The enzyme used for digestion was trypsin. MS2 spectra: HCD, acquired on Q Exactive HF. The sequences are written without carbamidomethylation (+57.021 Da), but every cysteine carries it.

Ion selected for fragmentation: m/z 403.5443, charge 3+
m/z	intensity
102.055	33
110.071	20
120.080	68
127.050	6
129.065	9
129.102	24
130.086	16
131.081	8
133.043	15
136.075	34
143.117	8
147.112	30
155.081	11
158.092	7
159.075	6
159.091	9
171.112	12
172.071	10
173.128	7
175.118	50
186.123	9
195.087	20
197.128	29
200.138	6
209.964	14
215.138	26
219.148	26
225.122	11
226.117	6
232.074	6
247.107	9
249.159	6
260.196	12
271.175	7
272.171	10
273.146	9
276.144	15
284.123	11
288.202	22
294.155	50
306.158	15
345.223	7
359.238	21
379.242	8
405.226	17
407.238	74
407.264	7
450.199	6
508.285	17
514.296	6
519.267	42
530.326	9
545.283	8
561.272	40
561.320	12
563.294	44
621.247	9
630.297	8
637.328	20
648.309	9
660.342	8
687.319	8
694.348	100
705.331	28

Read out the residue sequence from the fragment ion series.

Precursor record: m/z 403.5443 | charge 3+ | neutral mass 1207.611 Da.

Starting from water plus a proton (19.018), the y series reads from the C-terminus:
y1 175.118: +156.100 = R
y2 288.202: +113.084 = L/I
y3 359.238: +71.036 = A
y4 519.267: +160.029 = C(+57.02)
y5 648.309: +129.042 = E
y6 705.331: +57.022 = G
Step from the last y ion to MH+: 503.29 = residues left unassigned

b series, N-terminal residue first, counted from a proton (1.007):
b2 195.087: +194.080 = a gap that could be G + H
b3 294.155: +99.068 = V
b4 407.238: +113.083 = L/I

From b 407.238, y 705.331 and the neutral mass: 97.06 = P

These steps get as far as (194.080 Da)VLPGECALR, leaving the gaps open. Mass does not tell L from I, so L stands for either.

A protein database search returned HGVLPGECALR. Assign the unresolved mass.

- HG: calculated 194.080, observed 194.080
Peptide mass: 1207.613 Da (calculated).

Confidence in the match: 99%
Peaks accounted for:
y1: 175.12
y2: 288.20
y3: 359.24
y4: 519.27
y5: 648.31
y6: 705.33
b2: 195.09
b3: 294.16
b4: 407.24
y1-NH3: 158.09
y2-NH3: 271.18
y5-H2O: 630.30
y6-H2O: 687.32
b3-H2O: 276.14
a4: 379.24
PGE internal: 284.12
imm(E): 102.06
imm(H): 110.07
imm(C(cam)): 133.04